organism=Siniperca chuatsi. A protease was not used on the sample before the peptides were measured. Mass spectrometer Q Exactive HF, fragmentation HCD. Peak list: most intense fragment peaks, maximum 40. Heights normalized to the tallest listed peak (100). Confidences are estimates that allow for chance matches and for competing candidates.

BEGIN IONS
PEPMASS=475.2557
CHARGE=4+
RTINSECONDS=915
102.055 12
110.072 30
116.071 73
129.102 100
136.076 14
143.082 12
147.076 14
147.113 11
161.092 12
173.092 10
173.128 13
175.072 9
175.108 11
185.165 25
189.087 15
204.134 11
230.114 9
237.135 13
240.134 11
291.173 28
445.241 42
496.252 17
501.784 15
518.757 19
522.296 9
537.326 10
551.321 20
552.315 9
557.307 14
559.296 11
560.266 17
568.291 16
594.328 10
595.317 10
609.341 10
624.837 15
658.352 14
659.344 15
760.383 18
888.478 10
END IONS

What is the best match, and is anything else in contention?
STVHAITATQKTVDGPSGK [0.99]

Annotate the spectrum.
110.072 Imm-H | 129.102 y1-H2O | 147.113 y1 | 161.092 a2 | 189.087 b2 | 204.134 y2 | 445.241 y5 | 496.252 b5 | 559.296 y11++ | 560.266 y6 | 609.341 b6 | 760.383 y8 | 888.478 y9

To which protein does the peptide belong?
Glyceraldehyde-3-phosphate dehydrogenase (D7RF66), residues 174 to 192.

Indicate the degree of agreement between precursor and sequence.
Using the theoretical m/z of 475.2549, one obtains an error of +1.7 ppm.

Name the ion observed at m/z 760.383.
m/z 760.383 corresponds to y8, i.e. the last 8 residues (TVDGPSGK), charge 1+.